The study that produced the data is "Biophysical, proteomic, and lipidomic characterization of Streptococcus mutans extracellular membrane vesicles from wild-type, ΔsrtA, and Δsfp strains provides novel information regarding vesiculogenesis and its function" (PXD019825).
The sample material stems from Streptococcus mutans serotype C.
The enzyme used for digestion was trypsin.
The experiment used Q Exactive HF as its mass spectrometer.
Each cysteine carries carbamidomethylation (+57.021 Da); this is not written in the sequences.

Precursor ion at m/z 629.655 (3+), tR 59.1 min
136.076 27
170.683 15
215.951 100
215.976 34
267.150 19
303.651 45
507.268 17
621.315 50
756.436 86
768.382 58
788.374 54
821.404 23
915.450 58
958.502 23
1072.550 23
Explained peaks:
mz,ion
507.27,y(5)
621.32,y(6) +N
768.38,y(7) +F
915.45,y(8) +F
788.37,b(7)
Proposed peptide: EIKTNSDLAFFNGTTTK
Conf.: 90%
Theoretical neutral mass: 1885.9422 Da
Matched intensity: 37%
Bond coverage: 5 of 16
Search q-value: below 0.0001
Protein's organism: Streptococcus mutans